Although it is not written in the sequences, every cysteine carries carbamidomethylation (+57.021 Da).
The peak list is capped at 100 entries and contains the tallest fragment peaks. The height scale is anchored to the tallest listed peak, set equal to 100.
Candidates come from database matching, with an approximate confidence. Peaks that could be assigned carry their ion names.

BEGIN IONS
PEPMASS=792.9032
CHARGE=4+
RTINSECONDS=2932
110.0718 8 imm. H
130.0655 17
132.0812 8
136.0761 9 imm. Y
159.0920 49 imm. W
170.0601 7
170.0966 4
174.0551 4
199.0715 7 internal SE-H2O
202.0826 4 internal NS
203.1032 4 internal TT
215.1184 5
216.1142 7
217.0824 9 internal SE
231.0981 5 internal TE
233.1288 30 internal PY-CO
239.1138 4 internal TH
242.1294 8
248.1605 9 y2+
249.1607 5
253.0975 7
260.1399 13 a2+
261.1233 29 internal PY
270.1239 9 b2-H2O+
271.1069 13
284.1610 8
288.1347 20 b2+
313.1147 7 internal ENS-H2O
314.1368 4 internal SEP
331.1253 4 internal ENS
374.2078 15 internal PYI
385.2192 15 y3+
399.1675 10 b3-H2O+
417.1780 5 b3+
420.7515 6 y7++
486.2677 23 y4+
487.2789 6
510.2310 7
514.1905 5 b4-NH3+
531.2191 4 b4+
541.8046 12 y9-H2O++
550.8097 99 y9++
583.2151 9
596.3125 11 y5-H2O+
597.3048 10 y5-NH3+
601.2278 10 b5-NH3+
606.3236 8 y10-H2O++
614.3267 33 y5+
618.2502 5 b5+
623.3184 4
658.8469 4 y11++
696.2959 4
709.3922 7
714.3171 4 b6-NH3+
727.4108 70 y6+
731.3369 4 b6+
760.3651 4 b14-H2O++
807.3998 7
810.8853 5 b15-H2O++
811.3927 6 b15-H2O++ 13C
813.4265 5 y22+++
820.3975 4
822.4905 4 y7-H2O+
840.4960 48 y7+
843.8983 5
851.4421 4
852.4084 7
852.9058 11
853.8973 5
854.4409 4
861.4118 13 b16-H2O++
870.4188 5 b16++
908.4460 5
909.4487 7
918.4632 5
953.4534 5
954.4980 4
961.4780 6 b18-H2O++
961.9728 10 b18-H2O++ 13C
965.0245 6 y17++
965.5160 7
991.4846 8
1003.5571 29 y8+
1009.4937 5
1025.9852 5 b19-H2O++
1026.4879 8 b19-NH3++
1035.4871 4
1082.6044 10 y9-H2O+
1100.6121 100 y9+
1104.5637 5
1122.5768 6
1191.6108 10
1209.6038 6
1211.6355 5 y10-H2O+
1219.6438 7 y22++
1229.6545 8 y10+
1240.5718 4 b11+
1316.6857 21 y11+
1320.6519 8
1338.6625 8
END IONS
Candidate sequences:
* WTENSLGN(deam)SLHPTVTTISEPYIIQTHTK, confident, 98%
PTMs: deamidation on N8 | Molecular formula: C141H218N36O47 | Theoretical neutral mass: 3167.5775 Da | Error: +2.0 ppm | Matched intensity: 77% | Source protein: Leucine-rich repeat-containing protein 4 (LRRC4, Q9HBW1) | Position in protein: 618-645 | Protein's organism: Homo sapiens | Precursor neutral mass: 3167.584 Da

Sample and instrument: The biological material was derived from Homo sapiens. Note that fragmentation was by HCD.